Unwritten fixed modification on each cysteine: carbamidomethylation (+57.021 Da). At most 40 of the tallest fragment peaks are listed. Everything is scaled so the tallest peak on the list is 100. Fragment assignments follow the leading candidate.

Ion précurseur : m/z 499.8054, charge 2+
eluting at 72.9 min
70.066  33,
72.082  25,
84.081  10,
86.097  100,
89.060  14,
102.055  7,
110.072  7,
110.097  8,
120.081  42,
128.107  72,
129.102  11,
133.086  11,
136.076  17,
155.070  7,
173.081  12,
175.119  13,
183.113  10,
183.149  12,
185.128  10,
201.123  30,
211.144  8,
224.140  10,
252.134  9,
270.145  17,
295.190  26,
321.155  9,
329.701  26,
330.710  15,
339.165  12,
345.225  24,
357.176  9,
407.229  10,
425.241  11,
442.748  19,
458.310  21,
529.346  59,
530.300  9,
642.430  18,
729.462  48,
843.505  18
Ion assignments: 86.10 immonium L/I | 128.11 a1 | 175.12 y1 | 183.11 int(SL-H2O) | 185.13 int(LA) | 201.12 int(SL) | 252.13 b2-H2O | 270.15 b2 | 339.17 b3-H2O | 345.23 y3 | 357.18 b3 | 458.31 y4 | 529.35 y5 | 642.43 y6 | 729.46 y7 | 843.51 y8
Likeliest peptide: (ac)-LNSLAIGLR
Certainty: high
Mods: acetylation on the N-terminus | Mass error: +4.2 ppm | Source protein: Delta-1-pyrroline-5-carboxylate synthase (ALDH18A1, P54886) | Organism: Homo sapiens

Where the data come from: Derived from Homo sapiens. Conditions of this sample: strain: A549; material: cells; treatment: TNF-alpha; extract: FLAG-TNF receptor complex pull-down, in-gel digestion; method: SILAC labelling; fraction: 4. The digest was prepared with trypsin. The spectra were recorded with HCD fragmentation.